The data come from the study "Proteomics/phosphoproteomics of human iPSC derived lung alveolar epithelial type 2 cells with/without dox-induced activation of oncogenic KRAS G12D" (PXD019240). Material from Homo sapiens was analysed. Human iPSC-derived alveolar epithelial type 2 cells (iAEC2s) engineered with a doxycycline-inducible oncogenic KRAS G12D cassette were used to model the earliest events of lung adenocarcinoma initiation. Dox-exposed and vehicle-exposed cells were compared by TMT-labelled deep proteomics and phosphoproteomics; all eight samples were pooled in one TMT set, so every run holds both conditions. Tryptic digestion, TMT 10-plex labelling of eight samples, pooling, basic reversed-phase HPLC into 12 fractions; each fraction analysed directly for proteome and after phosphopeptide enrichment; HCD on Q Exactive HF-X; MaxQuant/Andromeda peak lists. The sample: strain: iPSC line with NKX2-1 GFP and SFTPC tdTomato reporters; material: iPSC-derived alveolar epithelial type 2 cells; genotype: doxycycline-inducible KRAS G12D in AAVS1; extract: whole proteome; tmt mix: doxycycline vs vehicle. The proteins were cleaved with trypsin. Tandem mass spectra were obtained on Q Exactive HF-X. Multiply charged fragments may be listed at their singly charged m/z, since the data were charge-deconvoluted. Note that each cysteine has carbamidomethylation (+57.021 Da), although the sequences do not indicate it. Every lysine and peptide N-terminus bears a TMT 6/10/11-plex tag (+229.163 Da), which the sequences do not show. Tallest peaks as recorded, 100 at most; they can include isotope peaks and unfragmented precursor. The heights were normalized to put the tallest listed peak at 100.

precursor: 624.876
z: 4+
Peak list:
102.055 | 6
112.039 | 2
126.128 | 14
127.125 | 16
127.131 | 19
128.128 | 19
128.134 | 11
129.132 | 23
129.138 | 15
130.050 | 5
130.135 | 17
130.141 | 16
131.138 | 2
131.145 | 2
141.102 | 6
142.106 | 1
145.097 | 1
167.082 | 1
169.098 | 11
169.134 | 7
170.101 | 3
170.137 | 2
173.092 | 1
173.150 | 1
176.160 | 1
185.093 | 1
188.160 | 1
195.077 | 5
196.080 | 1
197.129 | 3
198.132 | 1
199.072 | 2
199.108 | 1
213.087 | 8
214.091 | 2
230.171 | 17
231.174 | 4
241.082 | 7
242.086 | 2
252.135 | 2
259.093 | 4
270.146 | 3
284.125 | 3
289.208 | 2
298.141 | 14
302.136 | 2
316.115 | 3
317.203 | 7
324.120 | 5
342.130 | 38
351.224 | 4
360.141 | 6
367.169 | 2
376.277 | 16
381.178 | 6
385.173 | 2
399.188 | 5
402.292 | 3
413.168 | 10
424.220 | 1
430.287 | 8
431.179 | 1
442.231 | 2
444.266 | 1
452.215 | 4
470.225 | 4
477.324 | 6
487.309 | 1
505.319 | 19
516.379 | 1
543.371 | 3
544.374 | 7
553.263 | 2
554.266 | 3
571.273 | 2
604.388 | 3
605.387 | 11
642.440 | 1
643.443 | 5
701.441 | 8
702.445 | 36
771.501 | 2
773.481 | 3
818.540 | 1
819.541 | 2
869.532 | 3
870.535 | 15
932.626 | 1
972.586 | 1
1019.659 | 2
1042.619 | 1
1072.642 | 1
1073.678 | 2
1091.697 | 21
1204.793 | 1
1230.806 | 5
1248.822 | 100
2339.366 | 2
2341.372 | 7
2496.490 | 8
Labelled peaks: 376.277 (y1 +K) | 444.266 (b2 +VD) | 1072.642 (b6) | 2496.490 (precursor) | 102.055 (immonium E) | 230.171 (intact tag) | 126.128 (reporter) | 127.125 (reporter) | 127.131 (reporter) | 128.128 (reporter) | 128.134 (reporter) | 129.132 (reporter) | 129.138 (reporter) | 130.135 (reporter) | 130.141 (reporter) | 131.138 (reporter) | 131.145 (reporter) | 231.174 (intact tag 13C)
Suggested sequence: VDVGKDQEFTVKSK (prob. 0.60)